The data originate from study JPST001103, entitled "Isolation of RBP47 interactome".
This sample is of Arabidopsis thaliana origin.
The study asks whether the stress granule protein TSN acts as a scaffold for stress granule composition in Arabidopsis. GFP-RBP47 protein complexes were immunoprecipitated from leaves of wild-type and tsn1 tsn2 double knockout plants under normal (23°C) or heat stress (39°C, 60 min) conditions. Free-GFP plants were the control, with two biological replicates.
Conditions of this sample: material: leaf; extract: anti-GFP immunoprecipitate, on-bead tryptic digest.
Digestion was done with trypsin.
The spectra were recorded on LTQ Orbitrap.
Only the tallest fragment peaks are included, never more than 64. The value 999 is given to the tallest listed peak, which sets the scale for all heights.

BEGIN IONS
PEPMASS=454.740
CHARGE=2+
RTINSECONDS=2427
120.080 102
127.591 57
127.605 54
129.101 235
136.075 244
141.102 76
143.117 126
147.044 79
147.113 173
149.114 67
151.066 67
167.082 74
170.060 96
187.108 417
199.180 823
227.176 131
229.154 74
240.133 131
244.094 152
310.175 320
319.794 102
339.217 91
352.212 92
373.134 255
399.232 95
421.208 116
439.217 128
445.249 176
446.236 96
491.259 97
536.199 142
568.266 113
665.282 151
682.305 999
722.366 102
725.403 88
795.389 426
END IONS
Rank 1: LINEEYK
Reliability: 99%
Not ruled out: none
Modified residues: none | Chemical formula: C41H65N9O14 | Theoretical neutral mass: 907.4651 Da | Explained intensity: 65% | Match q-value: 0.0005 | Protein match: Histone-binding protein MSI1 (MSI1, O22467) | Residues: 16-22 | Taxon: Arabidopsis thaliana | Order not shown by the fragments: none
Marked peaks: 147.113 y1, 310.175 y2, 439.217 y3, 568.266 y4, 682.305 y5, 795.389 y6, 227.176 b2, 129.101 y1-H2O, 421.208 y3-H2O, 665.282 y5-NH3, 199.180 a2, 244.094 internal-NE, 373.134 internal-NEE, 536.199 internal-NEEY, 136.075 Y immonium